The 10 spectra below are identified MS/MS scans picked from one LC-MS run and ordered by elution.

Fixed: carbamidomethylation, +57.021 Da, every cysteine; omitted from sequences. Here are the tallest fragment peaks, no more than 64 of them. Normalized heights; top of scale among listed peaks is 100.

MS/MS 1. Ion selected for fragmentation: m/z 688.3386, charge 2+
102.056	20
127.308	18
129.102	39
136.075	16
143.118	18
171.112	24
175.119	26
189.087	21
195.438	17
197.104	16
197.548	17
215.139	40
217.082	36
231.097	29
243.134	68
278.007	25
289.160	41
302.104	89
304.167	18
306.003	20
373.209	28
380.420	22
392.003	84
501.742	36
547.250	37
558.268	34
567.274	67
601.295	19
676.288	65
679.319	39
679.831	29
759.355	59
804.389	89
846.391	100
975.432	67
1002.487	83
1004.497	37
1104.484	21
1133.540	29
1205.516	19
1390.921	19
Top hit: LEESLKEEENR - very strong, 99%
Precursor error: -0.0 ppm
Assigned peaks: y(1) = 175.12; y(2) = 289.16; y(4) = 547.25; y(5) = 676.29; y(6) = 804.39; y(8) = 1004.50; y(9) = 1133.54; y(9)²⁺ = 567.27; b(2) = 243.13; y(9)-H2O²⁺ = 558.27; a(2) = 215.14; precursor-NH3²⁺ = 679.83; imm E = 102.06

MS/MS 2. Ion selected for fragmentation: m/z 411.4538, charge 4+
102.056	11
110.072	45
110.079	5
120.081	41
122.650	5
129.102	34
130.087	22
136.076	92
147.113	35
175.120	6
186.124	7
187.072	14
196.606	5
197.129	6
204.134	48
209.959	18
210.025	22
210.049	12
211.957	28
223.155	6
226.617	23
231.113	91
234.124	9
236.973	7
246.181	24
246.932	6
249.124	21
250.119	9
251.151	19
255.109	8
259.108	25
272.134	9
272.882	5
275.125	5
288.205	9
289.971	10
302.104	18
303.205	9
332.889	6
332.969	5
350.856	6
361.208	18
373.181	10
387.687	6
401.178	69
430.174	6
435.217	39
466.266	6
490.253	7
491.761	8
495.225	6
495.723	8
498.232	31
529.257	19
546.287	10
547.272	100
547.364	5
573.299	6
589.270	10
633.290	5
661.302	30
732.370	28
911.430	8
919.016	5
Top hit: DREPYLHHEYVGK - very strong, 99%
Precursor error: -2.3 ppm
Assigned peaks: y(1) = 147.11; y(2) = 204.13; y(3) = 303.21; y(4) = 466.27; y(6) = 732.37; y(7)²⁺ = 435.22; y(8)²⁺ = 491.76; y(9)²⁺ = 573.30; b(2) = 272.13; b(3) = 401.18; b(4) = 498.23; b(5) = 661.30; b(6)²⁺ = 387.69; b(7) = 911.43; b(9)²⁺ = 589.27; y(1)-H2O = 129.10; y(1)-NH3 = 130.09; y(2)-H2O = 186.12; b(2)-NH3 = 255.11; a(3) = 373.18; internal LH-CO = 223.16; internal LH = 251.15; internal HH = 275.13; internal HEY = 430.17; imm E = 102.06; imm H = 110.07; imm Y = 136.08

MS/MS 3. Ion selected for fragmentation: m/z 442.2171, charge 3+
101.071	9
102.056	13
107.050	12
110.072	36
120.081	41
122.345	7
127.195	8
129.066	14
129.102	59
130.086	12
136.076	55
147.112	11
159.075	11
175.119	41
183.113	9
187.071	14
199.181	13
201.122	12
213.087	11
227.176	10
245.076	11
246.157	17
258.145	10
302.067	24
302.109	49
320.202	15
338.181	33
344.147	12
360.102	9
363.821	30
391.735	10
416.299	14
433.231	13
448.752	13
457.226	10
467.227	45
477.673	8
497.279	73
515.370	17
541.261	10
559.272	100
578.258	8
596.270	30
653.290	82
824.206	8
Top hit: KESVDIGEEYR - very strong, 99%
Precursor error: -0.9 ppm; From protein: RNA ligase/cyclic nucleotide phosphodiesterase family protein (At5g40190, A0A654G6I9)
Assigned peaks: y(1) = 175.12; y(2) = 338.18; y(3) = 467.23; y(4) = 596.27; y(5) = 653.29; b(2) = 258.15; b(5) = 559.27; y(4)-H2O = 578.26; b(5)-H2O = 541.26; imm E = 102.06; imm Y = 136.08

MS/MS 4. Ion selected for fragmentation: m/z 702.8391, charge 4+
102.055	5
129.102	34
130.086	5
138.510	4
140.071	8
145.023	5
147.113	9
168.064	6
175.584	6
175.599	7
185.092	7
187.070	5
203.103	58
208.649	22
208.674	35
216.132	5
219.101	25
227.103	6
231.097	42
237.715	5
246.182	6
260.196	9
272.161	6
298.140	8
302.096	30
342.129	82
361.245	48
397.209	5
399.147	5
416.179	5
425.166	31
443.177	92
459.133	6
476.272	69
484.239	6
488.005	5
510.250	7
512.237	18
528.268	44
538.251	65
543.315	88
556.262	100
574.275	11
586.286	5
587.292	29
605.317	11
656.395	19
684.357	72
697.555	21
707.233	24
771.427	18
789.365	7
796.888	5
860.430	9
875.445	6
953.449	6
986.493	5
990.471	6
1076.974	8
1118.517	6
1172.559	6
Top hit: TEETKAEGPDESKPPPETNDIPAEVK - strong, 90%
Precursor error: -2.7 ppm
Assigned peaks: y(1) = 147.11; y(2) = 246.18; y(5) = 543.32; y(5)²⁺ = 272.16; y(6) = 656.40; y(7) = 771.43; b(2) = 231.10; b(7) = 789.37; b(20)²⁺ = 1076.97; y(1)-H2O = 129.10; y(1)-NH3 = 130.09; b(3)-H2O = 342.13; b(4)-H2O = 443.18; b(18)-H2O²⁺ = 953.45; a(2) = 203.10; internal PAE = 298.14; internal DIPA = 397.21; imm E = 102.06

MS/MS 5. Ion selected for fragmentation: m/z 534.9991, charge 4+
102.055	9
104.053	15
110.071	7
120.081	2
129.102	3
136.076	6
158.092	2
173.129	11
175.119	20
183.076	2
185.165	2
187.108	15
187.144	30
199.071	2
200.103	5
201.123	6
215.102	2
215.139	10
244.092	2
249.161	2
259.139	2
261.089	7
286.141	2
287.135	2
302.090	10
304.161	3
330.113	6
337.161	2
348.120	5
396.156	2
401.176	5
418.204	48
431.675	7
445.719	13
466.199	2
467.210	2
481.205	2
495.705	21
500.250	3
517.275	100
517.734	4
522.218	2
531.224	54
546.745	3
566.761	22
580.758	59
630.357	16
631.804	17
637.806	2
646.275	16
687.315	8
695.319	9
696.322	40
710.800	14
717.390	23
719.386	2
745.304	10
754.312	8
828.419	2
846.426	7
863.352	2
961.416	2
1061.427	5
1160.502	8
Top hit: AQHESQHGDAVMESIVNER - very strong, 99%
Precursor error: +0.9 ppm
Assigned peaks: y(1) = 175.12; y(2) = 304.16; y(3) = 418.20; y(4) = 517.28; y(4)²⁺ = 259.14; y(5) = 630.36; y(6) = 717.39; y(7) = 846.43; y(11)²⁺ = 631.80; b(2) = 200.10; b(3) = 337.16; b(4) = 466.20; b(9)²⁺ = 495.71; b(10) = 1061.43; b(10)²⁺ = 531.22; b(11) = 1160.50; b(11)²⁺ = 580.76; b(12)²⁺ = 646.28; b(13)²⁺ = 710.80; b(14)²⁺ = 754.31; y(1)-NH3 = 158.09; y(2)-NH3 = 287.14; y(3)-NH3 = 401.18; y(4)-NH3 = 500.25; y(7)-H2O = 828.42; b(2)-NH3 = 183.08; b(10)-H2O²⁺ = 522.22; b(14)-H2O²⁺ = 745.30; internal SI-CO = 173.13; internal SI = 201.12; internal NE = 244.09; internal ME = 261.09; internal DAV = 286.14; internal MES-H2O = 330.11; internal MES = 348.12; imm E = 102.06; imm M = 104.05; imm H = 110.07

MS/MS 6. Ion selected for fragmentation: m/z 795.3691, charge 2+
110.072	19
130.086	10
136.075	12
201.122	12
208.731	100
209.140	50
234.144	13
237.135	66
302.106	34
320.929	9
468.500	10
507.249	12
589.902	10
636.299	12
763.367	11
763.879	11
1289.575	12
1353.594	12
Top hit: HVM(+15.99)DAVDAVEWSSK - strong, 90%
Precursor error: +2.8 ppm
Assigned peaks: y(2) = 234.14; y(4) = 507.25; y(5) = 636.30; y(12) = 1353.59; b(2) = 237.14; y(1)-NH3 = 130.09; a(2) = 209.14; precursor-CH4SO²⁺ = 763.37; imm H = 110.07

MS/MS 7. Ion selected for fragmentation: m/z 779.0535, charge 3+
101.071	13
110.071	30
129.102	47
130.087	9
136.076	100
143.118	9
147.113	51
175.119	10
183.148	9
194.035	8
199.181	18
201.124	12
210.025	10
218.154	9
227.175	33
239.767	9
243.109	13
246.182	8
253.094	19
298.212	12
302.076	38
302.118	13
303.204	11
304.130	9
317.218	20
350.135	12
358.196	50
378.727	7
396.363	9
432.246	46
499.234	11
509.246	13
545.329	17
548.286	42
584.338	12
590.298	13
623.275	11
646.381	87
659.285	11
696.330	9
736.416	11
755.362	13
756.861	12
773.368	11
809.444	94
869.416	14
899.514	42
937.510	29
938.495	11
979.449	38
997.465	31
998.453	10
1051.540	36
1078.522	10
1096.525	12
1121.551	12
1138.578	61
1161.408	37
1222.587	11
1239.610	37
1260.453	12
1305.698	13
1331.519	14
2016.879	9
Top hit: EGYYKLDQVTSNQYTIDAVK - very strong, 99%
Precursor error: +0.3 ppm
Assigned peaks: y(1) = 147.11; y(2) = 246.18; y(3) = 317.22; y(4) = 432.25; y(5) = 545.33; y(6) = 646.38; y(7) = 809.44; y(8) = 937.51; y(9) = 1051.54; y(10) = 1138.58; y(11) = 1239.61; b(3) = 350.14; b(7) = 869.42; b(8) = 997.47; b(8)²⁺ = 499.23; b(9) = 1096.53; y(1)-H2O = 129.10; y(1)-NH3 = 130.09; y(10)-NH3 = 1121.55; y(11)-NH3 = 1222.59; b(5)-H2O = 623.28; b(8)-H2O = 979.45; b(9)-H2O = 1078.52; b(10)-H2O²⁺ = 590.30; precursor-NH3³⁺ = 773.37; internal VT = 201.12; internal NQ = 243.11; imm Q = 101.07; imm Y = 136.08

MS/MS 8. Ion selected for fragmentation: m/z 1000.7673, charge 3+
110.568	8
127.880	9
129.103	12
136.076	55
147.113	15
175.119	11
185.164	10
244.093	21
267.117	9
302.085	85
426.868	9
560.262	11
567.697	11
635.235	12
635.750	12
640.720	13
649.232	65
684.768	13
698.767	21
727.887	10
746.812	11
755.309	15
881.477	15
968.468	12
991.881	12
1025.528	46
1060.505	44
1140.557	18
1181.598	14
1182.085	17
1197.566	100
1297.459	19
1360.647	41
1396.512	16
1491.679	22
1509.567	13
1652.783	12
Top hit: SECHSGSTCQYVIMYGDGSSTNGYLVK - strong, 90%
Precursor error: +2.2 ppm
Assigned peaks: y(1) = 147.11; y(8) = 881.48; y(10) = 1025.53; y(11) = 1140.56; y(12) = 1197.57; y(13) = 1360.65; y(14) = 1491.68; b(10)²⁺ = 567.70; b(11) = 1297.46; b(11)²⁺ = 649.23; b(12)²⁺ = 698.77; b(13)²⁺ = 755.31; y(1)-H2O = 129.10; b(11)-NH3²⁺ = 640.72; imm Y = 136.08

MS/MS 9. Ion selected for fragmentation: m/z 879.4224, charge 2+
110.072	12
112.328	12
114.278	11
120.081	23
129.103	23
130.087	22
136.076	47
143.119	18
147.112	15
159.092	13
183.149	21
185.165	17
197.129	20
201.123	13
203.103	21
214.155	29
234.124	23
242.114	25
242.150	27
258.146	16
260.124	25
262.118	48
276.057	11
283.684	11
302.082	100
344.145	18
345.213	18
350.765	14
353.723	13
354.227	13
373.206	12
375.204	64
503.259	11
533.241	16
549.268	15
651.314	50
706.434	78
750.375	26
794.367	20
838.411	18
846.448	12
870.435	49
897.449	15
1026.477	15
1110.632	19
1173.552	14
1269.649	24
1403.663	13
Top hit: QLLDDFEFVTQM(+15.99)QK - very strong, 99%
Precursor error: -2.2 ppm
Assigned peaks: y(1) = 147.11; y(5) = 651.31; y(6) = 750.38; y(7) = 897.45; y(8) = 1026.48; y(9) = 1173.55; b(2) = 242.15; y(1)-H2O = 129.10; y(1)-NH3 = 130.09; y(2)-NH3 = 258.15; y(4)-NH3 = 533.24; a(2) = 214.16; precursor-H2O²⁺ = 870.44; internal LDD = 344.15; imm F = 120.08

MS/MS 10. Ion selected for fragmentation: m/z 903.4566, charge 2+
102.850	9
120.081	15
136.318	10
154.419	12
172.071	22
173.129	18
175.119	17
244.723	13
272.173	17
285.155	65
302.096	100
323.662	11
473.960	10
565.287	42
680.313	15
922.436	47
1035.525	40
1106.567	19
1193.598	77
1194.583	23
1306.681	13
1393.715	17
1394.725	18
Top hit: NGLQSLSAIEIDGFWR - strong, 90%
Precursor error: -6.7 ppm
Assigned peaks: y(1) = 175.12; y(4) = 565.29; y(5) = 680.31; y(7) = 922.44; y(8) = 1035.53; y(9) = 1106.57; y(10) = 1193.60; y(11) = 1306.68; y(12) = 1393.72; b(2) = 172.07; b(3) = 285.16; imm F = 120.08; y(12) isotope = 1394.73

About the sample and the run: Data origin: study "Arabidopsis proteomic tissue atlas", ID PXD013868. The specimen is from Arabidopsis thaliana. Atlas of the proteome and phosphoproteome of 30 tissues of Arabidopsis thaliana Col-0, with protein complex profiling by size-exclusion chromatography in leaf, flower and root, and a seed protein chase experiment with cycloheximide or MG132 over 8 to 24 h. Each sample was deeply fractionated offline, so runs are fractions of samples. Experimental condition: strain: Columbia-0; genotype: wild type. Protease used: trypsin. Spectra were recorded on Q Exactive HF using HCD fragmentation.